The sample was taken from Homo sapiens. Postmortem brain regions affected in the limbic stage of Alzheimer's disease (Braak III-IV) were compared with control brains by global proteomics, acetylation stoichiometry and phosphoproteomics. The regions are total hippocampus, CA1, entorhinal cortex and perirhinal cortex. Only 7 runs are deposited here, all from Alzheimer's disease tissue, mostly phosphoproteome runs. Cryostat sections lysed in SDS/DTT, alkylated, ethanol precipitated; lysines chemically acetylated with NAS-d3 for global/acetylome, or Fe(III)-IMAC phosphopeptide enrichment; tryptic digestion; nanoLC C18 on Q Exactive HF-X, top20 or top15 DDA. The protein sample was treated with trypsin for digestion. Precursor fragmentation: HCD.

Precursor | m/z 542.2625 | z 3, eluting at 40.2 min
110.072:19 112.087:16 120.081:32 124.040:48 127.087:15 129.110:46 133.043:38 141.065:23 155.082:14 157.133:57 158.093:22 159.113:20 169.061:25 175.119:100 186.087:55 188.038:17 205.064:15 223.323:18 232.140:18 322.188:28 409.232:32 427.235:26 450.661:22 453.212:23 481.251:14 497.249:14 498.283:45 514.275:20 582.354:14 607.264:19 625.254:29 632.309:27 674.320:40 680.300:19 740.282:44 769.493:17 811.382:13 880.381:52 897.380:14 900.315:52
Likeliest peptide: GQLLSEEGHGAGQEGR [probable]
Modified residues: none
Formula: C65H105N23O26
Theoretical neutral mass: 1623.7601 Da
Intensity explained: 28%
Bonds covered: 6 of 15
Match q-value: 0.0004
Observed mass: 1623.766 Da
Residues whose order the peaks leave open: G1-Q2, S5-G8, G10-E14
Peaks accounted for:
* 175.119 = y1
* 232.140 = y2
* 674.320 = y7
* 811.382 = y8
* 607.264 = y12++
* 186.087 = b2
* 169.061 = b2-NH3
* 158.093 = a2
* 110.072 = imm H
* 112.087 = imm R-NH3